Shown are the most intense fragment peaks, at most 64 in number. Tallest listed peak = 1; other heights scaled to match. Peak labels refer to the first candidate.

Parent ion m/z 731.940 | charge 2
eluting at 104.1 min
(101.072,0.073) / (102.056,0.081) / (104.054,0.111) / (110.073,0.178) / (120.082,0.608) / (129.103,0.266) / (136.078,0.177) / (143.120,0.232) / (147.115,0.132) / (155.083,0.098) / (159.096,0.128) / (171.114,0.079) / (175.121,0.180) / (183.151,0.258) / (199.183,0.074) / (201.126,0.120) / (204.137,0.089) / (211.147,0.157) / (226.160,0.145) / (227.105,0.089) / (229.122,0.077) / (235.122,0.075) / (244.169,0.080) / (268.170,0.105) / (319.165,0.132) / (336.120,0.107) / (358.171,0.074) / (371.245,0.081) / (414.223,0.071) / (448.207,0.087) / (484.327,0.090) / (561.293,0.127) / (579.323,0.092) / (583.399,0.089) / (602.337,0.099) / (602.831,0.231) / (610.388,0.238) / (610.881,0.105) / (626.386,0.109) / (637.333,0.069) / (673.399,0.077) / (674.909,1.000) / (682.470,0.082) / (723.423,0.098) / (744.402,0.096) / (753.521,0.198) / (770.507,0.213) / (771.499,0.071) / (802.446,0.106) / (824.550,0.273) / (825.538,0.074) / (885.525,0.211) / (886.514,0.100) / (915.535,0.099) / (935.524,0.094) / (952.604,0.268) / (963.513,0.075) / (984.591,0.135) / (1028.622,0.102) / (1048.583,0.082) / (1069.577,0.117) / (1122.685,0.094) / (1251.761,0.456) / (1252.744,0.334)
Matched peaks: 175.121 is y1 +R; 371.245 is y3 +PV; 484.327 is y4 +L; 583.399 is y5 +V; 682.470 is y6 +V; 824.550 is y8 +AA; 952.604 is y9 +Q; 610.388 is y12 2+ +PGL; 723.423 is prec-NH3 2+; 101.072 is immonium Q; 159.096 is immonium W
Matches:
* WGPGLQAAVVLPVR	secure
Mods: none
Chemical formula: C69H111N19O16
Explained intensity: 16%
Backbone bonds with an ion: 8 of 13
Species: Homo sapiens
Residues whose order the peaks leave open: W1-G2, P3-L5, P12-V13

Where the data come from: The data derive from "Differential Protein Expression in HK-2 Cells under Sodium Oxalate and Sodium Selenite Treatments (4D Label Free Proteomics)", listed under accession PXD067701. Species sampled: Homo sapiens. Recorded for this sample: strain: HK-2; material: cells. Digest: trypsin. The fragmentation method was HCD, and the measurements were made on Q Exactive.